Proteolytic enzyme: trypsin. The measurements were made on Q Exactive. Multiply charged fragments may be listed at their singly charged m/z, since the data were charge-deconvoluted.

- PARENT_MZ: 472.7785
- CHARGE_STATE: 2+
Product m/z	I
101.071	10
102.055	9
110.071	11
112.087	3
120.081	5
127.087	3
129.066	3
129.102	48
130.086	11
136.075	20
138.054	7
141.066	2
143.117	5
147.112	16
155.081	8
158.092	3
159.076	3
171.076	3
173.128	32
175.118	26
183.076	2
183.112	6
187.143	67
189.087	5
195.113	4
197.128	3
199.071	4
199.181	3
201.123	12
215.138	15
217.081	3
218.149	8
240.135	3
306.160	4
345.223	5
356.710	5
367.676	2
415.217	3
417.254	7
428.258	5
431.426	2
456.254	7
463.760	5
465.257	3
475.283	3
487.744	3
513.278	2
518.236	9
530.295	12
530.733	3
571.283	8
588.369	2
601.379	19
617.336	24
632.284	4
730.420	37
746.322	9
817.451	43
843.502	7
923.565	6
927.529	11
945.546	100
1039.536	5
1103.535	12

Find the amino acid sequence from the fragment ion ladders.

Neutral mass 943.542 Da (precursor m/z 472.7785, 2+).

y series | from C-terminus | start H2O + H+ (19.018):
y1 175.118: +156.100 = R
y3 417.254: +242.136 = a gap that fits E + L/I, or K + N (order open)
y5 601.379: +184.125 = a gap that fits A + L/I (order open)
y6 730.420: +129.041 = E
y7 843.502: +113.082 = L/I
Interval from the last y ion to the full peptide (MH+): 101.05 = T

b series, read from the N-terminus, starting from a proton (1.007):
b2 215.138: +214.131 = a gap that fits L/I + T (order open)
b4 415.217: +200.079 = a gap that fits A + E, or C + P (order open)

b 415.217 plus y 601.379 differs from the neutral mass plus two protons by 71.04 = A
b 415.217 plus y 417.254 differs from the neutral mass plus two protons by 113.09 = L/I

These singly charged ions give only part of the sequence: TLEAL[gap 242.136]R. L stands for leucine or isoleucine, which have the same mass.

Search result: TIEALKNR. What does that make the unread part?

242.136: KN, 242.138 by calculation
The whole peptide comes to 943.545 Da, against 943.542 measured.

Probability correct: 99%
Peak labels:
102.06: imm E
112.09: imm R-NH3
158.09: y1-NH3
175.12: y1
187.14: a2
197.13: b2-H2O
215.14: b2
356.71: y6-H2O^2
415.22: b4
417.25: y3
601.38: y5
730.42: y6
843.50: y7